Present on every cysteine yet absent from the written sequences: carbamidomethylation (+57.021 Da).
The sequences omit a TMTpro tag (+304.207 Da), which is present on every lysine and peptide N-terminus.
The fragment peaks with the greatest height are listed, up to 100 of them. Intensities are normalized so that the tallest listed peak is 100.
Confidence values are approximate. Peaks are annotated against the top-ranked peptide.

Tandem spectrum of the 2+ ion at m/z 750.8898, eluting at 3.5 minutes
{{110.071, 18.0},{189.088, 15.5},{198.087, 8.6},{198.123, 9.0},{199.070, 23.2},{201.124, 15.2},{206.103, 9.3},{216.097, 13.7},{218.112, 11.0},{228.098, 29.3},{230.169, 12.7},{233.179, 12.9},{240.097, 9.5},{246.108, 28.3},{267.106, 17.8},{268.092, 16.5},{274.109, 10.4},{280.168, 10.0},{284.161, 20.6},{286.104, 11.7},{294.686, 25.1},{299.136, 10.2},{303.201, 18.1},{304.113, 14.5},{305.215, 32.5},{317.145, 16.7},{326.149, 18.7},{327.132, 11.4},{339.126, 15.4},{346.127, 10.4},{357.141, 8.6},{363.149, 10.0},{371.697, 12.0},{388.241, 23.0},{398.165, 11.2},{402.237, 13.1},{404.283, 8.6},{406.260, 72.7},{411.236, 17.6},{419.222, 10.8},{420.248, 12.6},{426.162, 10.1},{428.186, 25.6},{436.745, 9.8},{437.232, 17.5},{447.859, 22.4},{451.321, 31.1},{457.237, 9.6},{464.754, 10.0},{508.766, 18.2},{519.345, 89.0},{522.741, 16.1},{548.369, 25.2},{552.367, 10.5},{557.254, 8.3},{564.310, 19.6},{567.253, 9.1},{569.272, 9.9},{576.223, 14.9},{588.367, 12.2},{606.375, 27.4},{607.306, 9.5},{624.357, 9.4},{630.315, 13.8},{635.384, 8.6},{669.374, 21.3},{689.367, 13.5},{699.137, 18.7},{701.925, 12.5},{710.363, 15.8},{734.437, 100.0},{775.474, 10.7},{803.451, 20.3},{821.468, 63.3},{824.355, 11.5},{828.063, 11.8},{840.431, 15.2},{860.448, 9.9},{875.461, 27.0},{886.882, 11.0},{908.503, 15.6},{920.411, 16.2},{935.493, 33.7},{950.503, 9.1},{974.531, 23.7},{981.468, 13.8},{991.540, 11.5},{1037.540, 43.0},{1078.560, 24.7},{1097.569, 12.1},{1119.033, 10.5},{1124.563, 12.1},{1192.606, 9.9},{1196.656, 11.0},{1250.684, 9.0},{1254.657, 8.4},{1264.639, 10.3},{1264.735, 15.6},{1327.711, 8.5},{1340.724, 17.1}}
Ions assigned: 406.260 b1+ +T, 519.345 b2+ +L, 606.375 b3+ +S, 734.437 b4+ +Q, 821.468 b5+ +S, 908.503 b6+ +S, 1037.540 b7+ +E, 1124.563 b8+ +S, 201.124 y2-H2O+, 588.367 b3-H2O+, 803.451 b5-H2O+, 1264.639 b10-H2O+, 228.098 int(SGT-H2O), 246.108 int(SGT), 286.104 int(SSE-H2O), 304.113 int(SSE), 305.215 intact tag
What it could be:
#1 TLSQSSESGTLS, 99%
Elemental formula: C55[13C]7H106N14[15N]2O26
Calculated monoisotopic mass: 1499.7640 Da
Mass error: +0.7 ppm
Intensity explained: 33%
Bond coverage: 8 of 11
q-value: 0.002
Measured neutral mass: 1499.765 Da
Peptide ends: one end was not made by the enzyme

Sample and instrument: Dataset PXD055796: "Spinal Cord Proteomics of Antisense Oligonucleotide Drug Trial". Taxon: Homo sapiens. Urea lysis, LysC/trypsin digestion, HLB desalting, TMT labelling with a pooled internal standard per batch, high-pH reversed-phase offline fractionation, nano C18 180-min gradient, data-dependent HCD MS/MS on Orbitrap Astral. The digesting enzyme was trypsin. Spectra were acquired by HCD fragmentation; the instrument was Orbitrap Astral.